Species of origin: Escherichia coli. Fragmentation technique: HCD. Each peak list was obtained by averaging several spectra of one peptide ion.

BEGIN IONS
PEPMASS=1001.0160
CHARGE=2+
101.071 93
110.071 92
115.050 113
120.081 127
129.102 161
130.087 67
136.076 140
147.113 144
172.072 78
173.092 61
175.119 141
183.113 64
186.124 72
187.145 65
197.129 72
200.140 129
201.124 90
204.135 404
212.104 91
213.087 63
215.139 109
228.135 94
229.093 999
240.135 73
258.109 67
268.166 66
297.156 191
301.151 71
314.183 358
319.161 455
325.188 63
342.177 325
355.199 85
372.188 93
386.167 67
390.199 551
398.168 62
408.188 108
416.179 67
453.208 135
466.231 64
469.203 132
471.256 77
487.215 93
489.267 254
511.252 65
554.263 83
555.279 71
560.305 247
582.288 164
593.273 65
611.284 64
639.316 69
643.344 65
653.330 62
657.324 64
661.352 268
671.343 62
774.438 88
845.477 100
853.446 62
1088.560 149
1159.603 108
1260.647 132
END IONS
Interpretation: GGNLQTGLTAGGEALTAVAN(deam)GK (confidence 99%)
Theoretical neutral mass: 2000.0174 Da; Backbone bonds with an ion: 15 of 21; Organism: Escherichia coli; Stretches of unproven order: Q5-L8, G11-E13
Identified fragments:
101.07 → imm. Q
115.05 → b2
129.10 → y1-H2O
130.09 → y1-NH3
147.11 → y1
172.07 → internal GN
173.09 → internal TA
186.12 → y2-H2O
187.15 → internal LT-CO
197.13 → internal LT-H2O
200.14 → internal NL-CO
204.14 → y2
215.14 → internal LT
228.14 → internal NL
229.09 → b3
258.11 → internal GEA
301.15 → y3-H2O
314.18 → a4
319.16 → y3
342.18 → b4
372.19 → y4-H2O
390.20 → y4
453.21 → b5-NH3
489.27 → y5
554.26 → b6-NH3
560.31 → y6
611.28 → b7-NH3
643.34 → y7-H2O
661.35 → y7
774.44 → y8
845.48 → y9
1088.56 → y12
1159.60 → y13
1260.65 → y14